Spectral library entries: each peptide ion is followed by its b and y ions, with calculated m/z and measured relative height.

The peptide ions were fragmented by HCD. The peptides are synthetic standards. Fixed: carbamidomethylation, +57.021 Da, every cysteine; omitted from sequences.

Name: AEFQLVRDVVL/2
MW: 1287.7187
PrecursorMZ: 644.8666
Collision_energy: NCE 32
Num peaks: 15
132.102 35 y1
201.087 95 b2
231.170 56 y2
348.155 17 b3
476.214 14 b4
480.251 19 b8++
601.367 14 y5
700.435 58 y6
813.519 76 y7
844.468 14 b7
941.578 49 y8
959.495 99 b8
1058.563 100 b9
1088.646 45 y9
1157.631 23 b10

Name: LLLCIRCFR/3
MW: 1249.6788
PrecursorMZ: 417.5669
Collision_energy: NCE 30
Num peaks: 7
175.119 4 y1
227.175 5 b2
376.205 2 y5++
456.221 10 y6++
482.218 3 y3
512.763 100 y7++
569.305 59 y8++

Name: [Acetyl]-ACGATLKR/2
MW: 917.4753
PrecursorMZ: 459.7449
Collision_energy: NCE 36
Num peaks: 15
175.119 33 y1
259.176 6 y4++
274.086 11 b2
294.695 5 y5++
303.214 13 y2
323.206 16 y6++
331.107 14 b3
402.144 3 b4
403.221 64 y7++
416.298 17 y3
503.192 1 b5
517.346 42 y4
588.383 28 y5
645.404 100 y6
805.435 21 y7

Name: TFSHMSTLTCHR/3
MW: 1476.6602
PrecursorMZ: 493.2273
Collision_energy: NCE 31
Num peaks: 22
175.119 37 y1
236.608 4 y3++
249.123 15 b2
287.132 15 y4++
312.178 18 y2
343.674 5 y5++
394.198 4 y6++
472.209 46 y3
473.214 14 b4
503.234 10 y8++
503.737 12 b9++
571.763 28 y9++
573.256 100 y4
604.255 9 b5
615.279 55 y10++
686.340 24 y5
688.814 17 y11++
787.388 17 y6
792.334 19 b7
874.420 39 y7
1005.460 34 y8
1006.466 8 b9

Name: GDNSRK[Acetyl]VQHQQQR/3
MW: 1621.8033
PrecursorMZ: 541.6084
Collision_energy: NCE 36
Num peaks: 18
173.056 7 b2
175.119 30 y1
303.178 9 y2
348.680 40 y5++
400.206 8 b7++
431.236 53 y3
532.765 20 b9++
547.297 7 y8++
559.295 100 y4
596.794 11 b10++
625.347 7 y9++
668.863 8 y10++
696.354 71 y5
700.337 8 b6
725.885 22 y11++
799.406 24 b7
824.412 10 y6
927.464 44 b8

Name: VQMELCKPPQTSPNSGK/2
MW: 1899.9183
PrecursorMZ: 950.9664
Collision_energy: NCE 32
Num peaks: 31
147.113 2 y1
204.134 6 y2
228.134 43 b2
291.166 9 y3
359.175 9 b3
405.209 3 y4
488.217 15 b4
502.262 30 y5
506.757 2 y10++
589.294 11 y6
601.301 9 b5
650.819 2 y12++
690.342 8 y7
707.361 2 y13++
761.332 5 b6
771.883 2 y14++
818.400 3 y8
837.403 7 y15++
889.427 5 b7
901.432 3 y16++
915.453 13 y9
986.480 2 b8
1012.506 100 y10
1140.601 13 y11
1211.591 1 b10
1300.631 13 y12
1312.639 2 b11
1399.671 5 b12
1413.715 7 y13
1542.758 4 y14
1673.799 5 y15

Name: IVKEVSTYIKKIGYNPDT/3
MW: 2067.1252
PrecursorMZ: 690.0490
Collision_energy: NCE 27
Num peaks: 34
120.066 10 y1
213.160 32 b2
235.092 3 y2
332.145 83 y3
341.255 4 b3
446.188 9 y4
460.758 1 b8++
470.297 12 b4
518.277 4 y9++
569.366 6 b5
574.819 3 y10++
645.395 6 b11++
666.273 2 y6
701.937 9 b12++
706.875 3 y12++
730.448 4 b13++
750.391 7 y13++
757.445 5 b7
779.357 3 y7
799.925 14 y14++
811.979 14 b14++
864.446 34 y15++
869.001 71 b15++
907.452 8 y8
920.509 15 b8
928.494 100 y16++
975.041 6 b17++
978.028 17 y17++
1033.593 5 b9
1035.547 10 y9
1148.631 4 y10
1161.688 1 b10
1311.694 2 y11
1499.774 1 y13

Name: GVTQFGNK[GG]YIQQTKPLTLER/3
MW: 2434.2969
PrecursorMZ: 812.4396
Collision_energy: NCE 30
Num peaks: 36
157.097 18 b2
175.119 10 y1
258.145 12 b3
304.162 4 y2
364.719 2 y6++
386.203 7 b4
417.246 3 y3
428.766 3 y7++
473.741 1 b8++
479.290 2 y8++
518.293 7 y4
533.272 8 b5
543.319 2 y9++
590.293 1 b6
607.349 7 y10++
631.377 3 y5
663.891 13 y11++
728.430 100 y6
745.422 24 y12++
790.397 5 b13++
856.525 18 y7
866.491 19 y13++
923.513 19 y14++
946.474 6 b8
952.023 95 y15++
957.573 24 y8
1025.558 94 y16++
1085.631 20 y9
1089.587 12 y17++
1109.537 4 b9
1140.111 15 y18++
1213.690 19 y10
1222.621 3 b10
1326.774 9 y11
1350.680 2 b11
1489.837 4 y12

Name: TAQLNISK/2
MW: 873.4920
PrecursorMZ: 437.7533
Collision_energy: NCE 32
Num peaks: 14
147.113 22 y1
173.092 95 b2
234.145 87 y2
301.151 15 b3
347.229 30 y3
351.711 3 y6++
387.229 2 y7++
414.235 2 b4
461.272 61 y4
528.278 1 b5
574.356 100 y5
641.362 1 b6
702.414 99 y6
773.452 41 y7

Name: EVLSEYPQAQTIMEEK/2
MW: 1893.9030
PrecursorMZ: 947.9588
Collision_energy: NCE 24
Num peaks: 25
147.113 1 y1
229.118 12 b2
276.155 5 y2
342.202 9 b3
405.198 5 y3
429.234 4 b4
536.238 11 y4
558.277 13 b5
587.792 11 y10++
649.323 4 y5
669.324 9 y11++
721.340 18 b6
750.370 6 y6
777.361 4 y13++
833.903 11 y14++
878.429 6 y7
949.466 7 y8
1017.489 2 b9
1077.525 4 y9
1145.547 1 b10
1174.577 100 y10
1337.641 27 y11
1359.679 2 b12
1466.683 5 y12
1553.715 8 y13

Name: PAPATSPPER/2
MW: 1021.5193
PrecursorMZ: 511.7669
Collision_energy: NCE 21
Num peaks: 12
169.097 11 b2
337.187 2 b4
427.722 100 y8++
438.235 1 b5
463.241 5 y9++
498.267 5 y4
525.267 2 b6
585.299 3 y5
686.347 5 y6
757.384 2 y7
854.437 17 y8
925.474 1 y9